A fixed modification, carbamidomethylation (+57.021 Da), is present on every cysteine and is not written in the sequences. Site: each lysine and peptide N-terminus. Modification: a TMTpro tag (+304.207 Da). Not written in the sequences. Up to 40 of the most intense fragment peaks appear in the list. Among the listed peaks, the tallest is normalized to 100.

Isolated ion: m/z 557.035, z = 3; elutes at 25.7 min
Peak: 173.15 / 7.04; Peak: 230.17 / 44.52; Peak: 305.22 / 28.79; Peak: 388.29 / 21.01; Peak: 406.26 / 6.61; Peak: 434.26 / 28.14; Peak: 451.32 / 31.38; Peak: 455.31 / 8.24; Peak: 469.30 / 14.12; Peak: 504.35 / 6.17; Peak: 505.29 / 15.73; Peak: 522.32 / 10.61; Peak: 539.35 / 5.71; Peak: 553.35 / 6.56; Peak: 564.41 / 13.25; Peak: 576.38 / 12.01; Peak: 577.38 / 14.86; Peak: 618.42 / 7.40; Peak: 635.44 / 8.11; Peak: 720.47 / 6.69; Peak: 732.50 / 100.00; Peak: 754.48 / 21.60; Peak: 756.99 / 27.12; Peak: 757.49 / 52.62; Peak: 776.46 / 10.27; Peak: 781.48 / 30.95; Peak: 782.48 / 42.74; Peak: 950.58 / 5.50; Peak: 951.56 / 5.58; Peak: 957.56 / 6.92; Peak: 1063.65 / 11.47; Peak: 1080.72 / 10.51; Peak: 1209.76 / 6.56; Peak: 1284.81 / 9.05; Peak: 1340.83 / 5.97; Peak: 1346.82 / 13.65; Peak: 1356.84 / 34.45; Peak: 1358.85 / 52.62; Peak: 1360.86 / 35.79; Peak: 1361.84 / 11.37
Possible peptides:
  EAKPALK: 99%
Modified residues: only the fixed ones
Molecular formula: C58[13C]21H136N12[15N]6O19
Theoretical neutral mass: 1668.0756 Da
Cleavages seen: 6 of 6
Protein match: Band 4.1-like protein 2 (Epb41l2, O70318)
Location: 145-151
Protein's organism: Mus musculus
Precursor neutral mass: 1668.083 Da
Order taken from the database: none
Ion assignments: y4 (732.50); y1 (451.32); whole tag (305.22); b1 (434.26); b2 (505.29); b3++ (469.30); y2 (564.41); y3 (635.44); y6++ (618.42); a1 (406.26); b5++ (553.35)

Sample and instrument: Source species: Mus musculus. Sample conditions: material: medial prefrontal cortex. Peptides were produced with trypsin as the protease. Instrument = Orbitrap Fusion Lumos.